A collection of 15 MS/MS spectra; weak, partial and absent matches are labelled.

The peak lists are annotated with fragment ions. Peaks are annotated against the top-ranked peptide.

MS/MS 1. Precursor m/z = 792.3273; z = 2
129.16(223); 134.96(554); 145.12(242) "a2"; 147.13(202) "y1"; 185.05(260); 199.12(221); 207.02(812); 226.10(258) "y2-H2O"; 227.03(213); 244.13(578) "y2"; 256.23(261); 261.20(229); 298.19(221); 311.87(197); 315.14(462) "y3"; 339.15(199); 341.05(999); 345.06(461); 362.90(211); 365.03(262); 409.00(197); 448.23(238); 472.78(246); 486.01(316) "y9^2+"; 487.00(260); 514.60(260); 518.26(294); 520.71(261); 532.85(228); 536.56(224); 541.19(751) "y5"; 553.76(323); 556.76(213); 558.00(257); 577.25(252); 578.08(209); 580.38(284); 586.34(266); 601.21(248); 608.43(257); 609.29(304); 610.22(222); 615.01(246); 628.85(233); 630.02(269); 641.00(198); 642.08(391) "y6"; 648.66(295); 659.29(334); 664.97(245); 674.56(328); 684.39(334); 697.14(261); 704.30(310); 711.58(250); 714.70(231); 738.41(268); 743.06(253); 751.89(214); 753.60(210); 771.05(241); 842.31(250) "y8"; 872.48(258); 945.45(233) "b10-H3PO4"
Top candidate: TAS[Phospho]EGSEAETPEAPK, 40%; or T[Phospho]ASEGSEAETPEAPK, 35%; or TASEGS[Phospho]EAETPEAPK, 25%
Positional isomers that this scan does not fully resolve.
Taxon: Mus musculus

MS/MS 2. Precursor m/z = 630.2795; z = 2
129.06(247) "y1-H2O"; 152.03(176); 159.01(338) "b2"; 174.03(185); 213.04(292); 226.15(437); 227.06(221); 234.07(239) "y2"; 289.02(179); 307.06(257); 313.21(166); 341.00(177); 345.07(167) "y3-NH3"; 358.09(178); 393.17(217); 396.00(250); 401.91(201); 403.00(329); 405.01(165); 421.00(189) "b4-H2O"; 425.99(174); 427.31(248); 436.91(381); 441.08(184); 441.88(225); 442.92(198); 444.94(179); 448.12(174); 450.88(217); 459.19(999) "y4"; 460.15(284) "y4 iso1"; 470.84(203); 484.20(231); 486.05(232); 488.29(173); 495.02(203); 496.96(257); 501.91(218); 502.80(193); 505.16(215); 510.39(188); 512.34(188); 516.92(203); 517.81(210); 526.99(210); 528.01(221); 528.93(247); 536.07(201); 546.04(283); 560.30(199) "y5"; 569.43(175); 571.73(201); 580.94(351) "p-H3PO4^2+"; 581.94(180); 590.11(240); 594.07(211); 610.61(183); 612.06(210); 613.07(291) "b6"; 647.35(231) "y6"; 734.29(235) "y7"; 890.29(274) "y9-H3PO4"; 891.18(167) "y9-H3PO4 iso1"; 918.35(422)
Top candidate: ASLS[Phospho]SSSTPQSK, 80%; or ASLSS[Phospho]SSTPQSK, 15%
Positional isomers that this scan does not fully resolve.
Taxon: Mus musculus

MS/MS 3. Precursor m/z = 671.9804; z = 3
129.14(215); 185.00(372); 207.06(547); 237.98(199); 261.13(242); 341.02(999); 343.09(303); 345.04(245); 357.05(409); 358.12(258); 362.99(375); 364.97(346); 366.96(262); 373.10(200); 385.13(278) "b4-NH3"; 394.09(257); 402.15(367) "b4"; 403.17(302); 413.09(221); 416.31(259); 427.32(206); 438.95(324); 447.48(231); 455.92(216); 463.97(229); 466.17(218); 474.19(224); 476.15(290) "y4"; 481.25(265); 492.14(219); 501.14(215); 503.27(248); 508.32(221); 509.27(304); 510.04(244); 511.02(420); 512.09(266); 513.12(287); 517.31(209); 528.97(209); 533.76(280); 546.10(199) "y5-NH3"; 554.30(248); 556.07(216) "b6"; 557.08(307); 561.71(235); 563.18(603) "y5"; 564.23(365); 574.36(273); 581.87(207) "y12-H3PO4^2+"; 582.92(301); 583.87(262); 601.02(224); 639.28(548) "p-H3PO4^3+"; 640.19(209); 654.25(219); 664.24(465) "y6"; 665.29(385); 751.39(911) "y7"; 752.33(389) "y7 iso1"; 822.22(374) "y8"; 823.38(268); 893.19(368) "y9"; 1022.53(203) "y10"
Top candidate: GTSRPGTPS[Phospho]AEAASTSSTLR, 50%; or GTSRPGT[Phospho]PSAEAASTSSTLR, 50%
Positional isomers that this scan does not fully resolve.
Taxon: Mus musculus

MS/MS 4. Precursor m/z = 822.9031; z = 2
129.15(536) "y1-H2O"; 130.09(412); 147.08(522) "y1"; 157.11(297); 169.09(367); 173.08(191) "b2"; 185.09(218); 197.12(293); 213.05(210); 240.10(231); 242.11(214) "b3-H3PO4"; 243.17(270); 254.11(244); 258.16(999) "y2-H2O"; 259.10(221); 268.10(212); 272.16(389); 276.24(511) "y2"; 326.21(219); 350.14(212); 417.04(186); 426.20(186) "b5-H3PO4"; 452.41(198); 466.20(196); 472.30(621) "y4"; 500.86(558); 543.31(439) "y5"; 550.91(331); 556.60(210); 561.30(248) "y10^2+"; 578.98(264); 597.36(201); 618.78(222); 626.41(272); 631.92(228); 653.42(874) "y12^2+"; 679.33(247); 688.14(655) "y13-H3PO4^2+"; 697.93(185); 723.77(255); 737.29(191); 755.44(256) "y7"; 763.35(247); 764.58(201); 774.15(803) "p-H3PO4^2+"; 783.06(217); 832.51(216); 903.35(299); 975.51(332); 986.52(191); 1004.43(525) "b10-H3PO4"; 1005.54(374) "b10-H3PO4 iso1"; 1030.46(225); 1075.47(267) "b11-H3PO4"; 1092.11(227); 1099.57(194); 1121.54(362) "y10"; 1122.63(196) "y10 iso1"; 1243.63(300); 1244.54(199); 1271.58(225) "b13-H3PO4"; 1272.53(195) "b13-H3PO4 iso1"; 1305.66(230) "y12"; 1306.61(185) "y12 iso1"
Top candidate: TAS[Phospho]PSPLRPDAPVEK, 98%
Modifications: phosphorylation on S3; Matched intensity: 48%; Bonds covered: 8 of 14; Taxon: Mus musculus; Stretches of unproven order: T1-A2, P4-S5, P6-R8, P9-D10, P12-V13

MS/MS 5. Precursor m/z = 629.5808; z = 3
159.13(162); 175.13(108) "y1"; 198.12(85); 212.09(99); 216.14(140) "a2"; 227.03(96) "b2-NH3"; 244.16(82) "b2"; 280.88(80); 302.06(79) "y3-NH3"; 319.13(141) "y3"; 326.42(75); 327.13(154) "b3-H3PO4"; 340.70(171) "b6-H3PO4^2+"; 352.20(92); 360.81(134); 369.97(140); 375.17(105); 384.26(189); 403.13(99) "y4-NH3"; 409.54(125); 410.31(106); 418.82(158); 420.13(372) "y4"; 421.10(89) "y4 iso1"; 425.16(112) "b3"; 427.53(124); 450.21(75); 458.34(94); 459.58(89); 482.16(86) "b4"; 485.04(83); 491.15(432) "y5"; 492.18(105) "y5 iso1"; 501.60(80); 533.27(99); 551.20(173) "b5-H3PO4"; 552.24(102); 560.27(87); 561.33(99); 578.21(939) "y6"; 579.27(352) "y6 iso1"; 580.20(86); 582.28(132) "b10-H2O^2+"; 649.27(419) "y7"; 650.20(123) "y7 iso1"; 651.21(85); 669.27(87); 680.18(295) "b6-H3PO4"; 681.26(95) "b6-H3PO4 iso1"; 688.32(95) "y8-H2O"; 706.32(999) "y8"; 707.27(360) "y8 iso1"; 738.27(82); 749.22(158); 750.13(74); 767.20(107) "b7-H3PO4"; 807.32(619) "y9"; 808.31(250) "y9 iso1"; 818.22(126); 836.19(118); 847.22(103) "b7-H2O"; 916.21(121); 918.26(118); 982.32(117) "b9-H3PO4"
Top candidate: SRT[Phospho]GS[Phospho]ESSQTGASATSGR, 65%; or S[Phospho]RTGS[Phospho]ESSQTGASATSGR, 25%
Positional isomers that this scan does not fully resolve.
Taxon: Mus musculus

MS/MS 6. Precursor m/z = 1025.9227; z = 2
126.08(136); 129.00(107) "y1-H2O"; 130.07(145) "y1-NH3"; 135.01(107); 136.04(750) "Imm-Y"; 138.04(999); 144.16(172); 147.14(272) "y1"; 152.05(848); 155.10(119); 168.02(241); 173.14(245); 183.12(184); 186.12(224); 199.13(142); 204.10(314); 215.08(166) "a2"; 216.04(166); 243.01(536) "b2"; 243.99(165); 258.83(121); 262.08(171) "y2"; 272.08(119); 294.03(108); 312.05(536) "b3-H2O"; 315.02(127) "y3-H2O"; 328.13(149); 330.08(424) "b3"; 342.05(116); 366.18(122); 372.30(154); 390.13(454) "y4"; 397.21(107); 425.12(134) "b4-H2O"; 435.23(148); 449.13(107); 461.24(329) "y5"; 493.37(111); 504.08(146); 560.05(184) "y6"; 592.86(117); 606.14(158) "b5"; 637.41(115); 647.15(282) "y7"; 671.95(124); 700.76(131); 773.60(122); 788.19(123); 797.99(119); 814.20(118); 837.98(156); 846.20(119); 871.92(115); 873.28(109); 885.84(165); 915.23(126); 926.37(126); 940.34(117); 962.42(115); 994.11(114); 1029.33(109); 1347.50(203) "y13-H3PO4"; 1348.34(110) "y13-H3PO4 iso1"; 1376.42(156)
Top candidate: LESLYS[Phospho]DEEEESVAGADK, 60%; or LESLYSDEEEES[Phospho]VAGADK, 35%
Positional isomers that this scan does not fully resolve.
Taxon: Mus musculus

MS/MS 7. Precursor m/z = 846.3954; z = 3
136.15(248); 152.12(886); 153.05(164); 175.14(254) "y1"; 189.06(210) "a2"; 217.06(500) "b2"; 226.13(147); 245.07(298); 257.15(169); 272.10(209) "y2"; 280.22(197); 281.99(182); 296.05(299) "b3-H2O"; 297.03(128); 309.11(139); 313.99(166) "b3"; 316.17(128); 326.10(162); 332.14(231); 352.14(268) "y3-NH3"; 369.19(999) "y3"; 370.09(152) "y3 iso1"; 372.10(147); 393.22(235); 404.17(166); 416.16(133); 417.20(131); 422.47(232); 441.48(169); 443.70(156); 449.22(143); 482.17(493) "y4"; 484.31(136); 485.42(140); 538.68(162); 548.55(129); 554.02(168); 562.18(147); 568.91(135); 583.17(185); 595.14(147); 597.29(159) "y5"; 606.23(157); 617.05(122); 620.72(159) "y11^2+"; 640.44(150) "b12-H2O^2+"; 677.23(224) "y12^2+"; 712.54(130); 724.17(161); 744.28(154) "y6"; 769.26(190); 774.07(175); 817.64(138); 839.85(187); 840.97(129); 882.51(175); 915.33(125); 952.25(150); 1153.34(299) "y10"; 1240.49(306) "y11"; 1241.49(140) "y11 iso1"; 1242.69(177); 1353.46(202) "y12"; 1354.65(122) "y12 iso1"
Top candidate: ESPFSTSAS[Phospho]PLLSGSQHFDIPPR, 60%; or ESPFS[Phospho]TSASPLLSGSQHFDIPPR, 10%; or ESPFSTS[Phospho]ASPLLSGSQHFDIPPR, 10%; or ESPFST[Phospho]SASPLLSGSQHFDIPPR, 5%
Positional isomers that this scan does not fully resolve.
Taxon: Mus musculus

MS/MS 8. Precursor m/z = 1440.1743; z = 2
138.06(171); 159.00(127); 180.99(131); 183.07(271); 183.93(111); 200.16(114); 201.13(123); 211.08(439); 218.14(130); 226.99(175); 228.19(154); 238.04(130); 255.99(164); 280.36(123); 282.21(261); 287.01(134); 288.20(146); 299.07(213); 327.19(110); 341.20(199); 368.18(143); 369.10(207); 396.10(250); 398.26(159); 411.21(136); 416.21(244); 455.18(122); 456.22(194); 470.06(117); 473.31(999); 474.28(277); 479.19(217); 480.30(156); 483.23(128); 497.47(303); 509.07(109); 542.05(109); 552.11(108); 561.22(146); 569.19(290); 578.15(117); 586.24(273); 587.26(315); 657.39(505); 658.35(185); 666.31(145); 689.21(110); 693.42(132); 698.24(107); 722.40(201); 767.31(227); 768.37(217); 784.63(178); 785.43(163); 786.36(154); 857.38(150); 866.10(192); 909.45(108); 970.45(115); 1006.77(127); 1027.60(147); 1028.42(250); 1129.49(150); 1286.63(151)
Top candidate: none found

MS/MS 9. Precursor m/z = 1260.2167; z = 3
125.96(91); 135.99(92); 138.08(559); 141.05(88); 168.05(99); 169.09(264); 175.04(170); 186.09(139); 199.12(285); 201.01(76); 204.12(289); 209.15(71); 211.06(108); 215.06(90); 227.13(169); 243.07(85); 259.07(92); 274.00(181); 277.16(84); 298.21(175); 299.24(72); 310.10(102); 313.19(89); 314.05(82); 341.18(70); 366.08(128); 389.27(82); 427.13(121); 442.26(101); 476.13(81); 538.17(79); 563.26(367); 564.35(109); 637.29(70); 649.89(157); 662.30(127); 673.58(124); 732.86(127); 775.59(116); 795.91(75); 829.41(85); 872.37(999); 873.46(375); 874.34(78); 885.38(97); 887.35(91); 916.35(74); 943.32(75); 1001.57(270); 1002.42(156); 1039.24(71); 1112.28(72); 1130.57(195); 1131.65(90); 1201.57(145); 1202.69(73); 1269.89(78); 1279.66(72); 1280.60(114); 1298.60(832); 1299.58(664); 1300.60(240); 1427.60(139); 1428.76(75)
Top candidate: not identified

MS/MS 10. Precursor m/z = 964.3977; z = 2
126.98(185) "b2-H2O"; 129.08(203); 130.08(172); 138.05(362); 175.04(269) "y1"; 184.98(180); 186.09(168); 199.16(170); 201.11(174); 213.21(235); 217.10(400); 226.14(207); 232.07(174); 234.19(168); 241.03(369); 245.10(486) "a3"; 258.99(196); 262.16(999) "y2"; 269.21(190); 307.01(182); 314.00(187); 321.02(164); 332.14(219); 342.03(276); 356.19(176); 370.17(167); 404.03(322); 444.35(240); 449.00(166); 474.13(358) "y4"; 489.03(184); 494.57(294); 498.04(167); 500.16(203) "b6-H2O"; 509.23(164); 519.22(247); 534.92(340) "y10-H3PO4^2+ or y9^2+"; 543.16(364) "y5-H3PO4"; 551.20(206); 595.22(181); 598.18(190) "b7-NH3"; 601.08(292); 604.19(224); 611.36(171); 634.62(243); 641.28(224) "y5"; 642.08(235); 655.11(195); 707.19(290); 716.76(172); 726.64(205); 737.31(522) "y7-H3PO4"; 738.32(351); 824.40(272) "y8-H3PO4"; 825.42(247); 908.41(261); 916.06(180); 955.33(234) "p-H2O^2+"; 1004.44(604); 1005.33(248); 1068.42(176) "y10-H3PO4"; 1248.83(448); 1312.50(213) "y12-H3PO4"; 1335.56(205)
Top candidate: GSQGTSPFPM[Oxidation]SPPS[Phospho]PDSR, 85%; or GSQGTSPFPM[Oxidation]S[Phospho]PPSPDSR, 10%
Positional isomers that this scan does not fully resolve.
Modifications: oxidation on M10 and phosphorylation on S14; Matched intensity: 30%; Bonds covered: 4 of 17; Taxon: Mus musculus; Stretches of unproven order: G1-P13, P15-D16

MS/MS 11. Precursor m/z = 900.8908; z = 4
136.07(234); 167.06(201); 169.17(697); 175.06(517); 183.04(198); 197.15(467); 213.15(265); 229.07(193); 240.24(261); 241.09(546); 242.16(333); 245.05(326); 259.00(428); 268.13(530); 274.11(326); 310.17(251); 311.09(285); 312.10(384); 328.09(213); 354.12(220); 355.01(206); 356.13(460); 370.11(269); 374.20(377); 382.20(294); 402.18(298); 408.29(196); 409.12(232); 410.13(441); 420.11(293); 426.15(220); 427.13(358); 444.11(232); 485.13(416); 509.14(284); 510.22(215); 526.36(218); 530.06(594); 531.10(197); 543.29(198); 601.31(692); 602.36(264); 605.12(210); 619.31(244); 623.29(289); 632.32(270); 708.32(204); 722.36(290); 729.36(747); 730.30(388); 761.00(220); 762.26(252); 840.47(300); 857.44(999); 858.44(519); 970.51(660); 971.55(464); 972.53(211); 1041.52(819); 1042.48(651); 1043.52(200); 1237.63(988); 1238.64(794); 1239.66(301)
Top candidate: unassigned

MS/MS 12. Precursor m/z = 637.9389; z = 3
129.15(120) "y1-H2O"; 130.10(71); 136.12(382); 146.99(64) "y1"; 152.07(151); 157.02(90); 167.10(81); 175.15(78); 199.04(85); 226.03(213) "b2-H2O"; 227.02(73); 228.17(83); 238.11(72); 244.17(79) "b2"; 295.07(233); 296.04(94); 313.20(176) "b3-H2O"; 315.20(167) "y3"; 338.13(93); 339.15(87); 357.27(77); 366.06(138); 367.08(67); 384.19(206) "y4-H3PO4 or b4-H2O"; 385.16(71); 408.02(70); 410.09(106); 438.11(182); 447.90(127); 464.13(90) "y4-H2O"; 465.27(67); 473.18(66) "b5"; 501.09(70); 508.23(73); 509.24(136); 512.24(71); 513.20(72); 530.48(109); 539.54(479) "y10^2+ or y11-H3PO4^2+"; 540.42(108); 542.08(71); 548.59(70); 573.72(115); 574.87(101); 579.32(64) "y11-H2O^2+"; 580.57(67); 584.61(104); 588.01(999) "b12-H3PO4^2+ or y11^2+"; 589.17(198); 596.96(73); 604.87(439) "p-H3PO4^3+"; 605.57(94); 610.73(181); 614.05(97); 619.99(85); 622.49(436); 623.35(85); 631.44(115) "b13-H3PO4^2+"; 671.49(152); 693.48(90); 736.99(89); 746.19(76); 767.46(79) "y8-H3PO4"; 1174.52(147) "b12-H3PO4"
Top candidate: ENSAAPS[Phospho]PGRPQSAS[Phospho]PAK, 80%; or ENS[Phospho]AAPS[Phospho]PGRPQSASPAK, 5%
Positional isomers that this scan does not fully resolve.
Taxon: Mus musculus

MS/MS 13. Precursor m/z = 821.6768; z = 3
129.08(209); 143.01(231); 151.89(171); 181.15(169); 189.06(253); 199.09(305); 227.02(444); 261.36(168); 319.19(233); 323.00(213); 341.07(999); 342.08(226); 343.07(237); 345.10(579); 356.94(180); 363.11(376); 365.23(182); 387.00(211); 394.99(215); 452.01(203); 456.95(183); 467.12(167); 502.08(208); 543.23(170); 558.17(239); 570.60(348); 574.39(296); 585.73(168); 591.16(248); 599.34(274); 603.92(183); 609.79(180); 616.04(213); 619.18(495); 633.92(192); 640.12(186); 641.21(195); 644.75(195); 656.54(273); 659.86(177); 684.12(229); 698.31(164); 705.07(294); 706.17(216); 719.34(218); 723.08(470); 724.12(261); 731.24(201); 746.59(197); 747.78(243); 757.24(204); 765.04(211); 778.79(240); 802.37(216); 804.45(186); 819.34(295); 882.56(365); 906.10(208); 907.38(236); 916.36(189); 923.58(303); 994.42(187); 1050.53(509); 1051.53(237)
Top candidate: not identified

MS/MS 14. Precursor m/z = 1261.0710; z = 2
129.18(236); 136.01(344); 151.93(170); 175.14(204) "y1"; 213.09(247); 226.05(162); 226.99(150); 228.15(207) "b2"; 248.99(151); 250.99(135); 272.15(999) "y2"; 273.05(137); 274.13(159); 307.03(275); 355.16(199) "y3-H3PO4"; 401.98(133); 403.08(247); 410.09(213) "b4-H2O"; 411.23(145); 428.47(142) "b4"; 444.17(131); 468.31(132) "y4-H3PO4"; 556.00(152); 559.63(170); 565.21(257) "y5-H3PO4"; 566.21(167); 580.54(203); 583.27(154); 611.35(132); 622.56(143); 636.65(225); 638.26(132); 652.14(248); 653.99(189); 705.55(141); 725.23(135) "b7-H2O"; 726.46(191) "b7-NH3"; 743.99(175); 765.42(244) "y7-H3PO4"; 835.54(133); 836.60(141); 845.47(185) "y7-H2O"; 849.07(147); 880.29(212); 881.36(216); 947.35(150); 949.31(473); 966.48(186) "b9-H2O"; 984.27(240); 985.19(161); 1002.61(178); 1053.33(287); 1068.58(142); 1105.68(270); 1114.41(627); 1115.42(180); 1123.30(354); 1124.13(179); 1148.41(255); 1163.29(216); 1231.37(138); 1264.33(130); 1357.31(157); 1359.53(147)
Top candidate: VQSLEGEKLS[Phospho]PKS[Phospho]DISPLT[Phospho]PR, 40%; or VQSLEGEKLS[Phospho]PKS[Phospho]DIS[Phospho]PLTPR, 30%; or VQSLEGEKLS[Phospho]PKSDIS[Phospho]PLT[Phospho]PR, 15%
Positional isomers that this scan does not fully resolve.
Taxon: Mus musculus

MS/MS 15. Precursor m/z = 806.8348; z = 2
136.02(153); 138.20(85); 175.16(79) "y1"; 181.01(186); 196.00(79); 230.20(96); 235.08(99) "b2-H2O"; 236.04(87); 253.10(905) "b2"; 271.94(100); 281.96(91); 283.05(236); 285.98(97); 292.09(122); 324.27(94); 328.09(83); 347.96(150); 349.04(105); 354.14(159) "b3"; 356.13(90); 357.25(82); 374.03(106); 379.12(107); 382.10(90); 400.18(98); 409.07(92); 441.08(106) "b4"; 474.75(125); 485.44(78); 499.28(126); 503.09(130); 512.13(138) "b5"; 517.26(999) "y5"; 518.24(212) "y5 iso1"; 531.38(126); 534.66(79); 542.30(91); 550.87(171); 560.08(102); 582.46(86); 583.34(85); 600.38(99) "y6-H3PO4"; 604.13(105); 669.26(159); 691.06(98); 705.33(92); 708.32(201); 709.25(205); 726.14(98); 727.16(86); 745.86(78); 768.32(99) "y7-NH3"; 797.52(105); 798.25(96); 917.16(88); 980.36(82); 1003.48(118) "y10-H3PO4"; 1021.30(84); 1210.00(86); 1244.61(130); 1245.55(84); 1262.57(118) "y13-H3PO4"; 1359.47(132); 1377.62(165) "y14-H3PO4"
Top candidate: HDTSASTQST[Phospho]PASSR, 50%; or HDTSAS[Phospho]TQSTPASSR, 25%; or HDTSAST[Phospho]QSTPASSR, 10%
Positional isomers that this scan does not fully resolve.
Taxon: Mus musculus

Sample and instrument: Species sampled: Mus musculus. Cell lysates in-gel digested with trypsin or in-solution digested with sequential TiO2/Fe-NTA phosphopeptide enrichment (n=3 per group); nanoLC-ESI-MS/MS positive mode on Orbitrap Fusion Lumos; Mascot/Scaffold search, Progenesis label-free quantification. Spectrometer: Orbitrap Fusion Lumos. Fragments were measured at unit resolution, so match them within 0.5 m/z.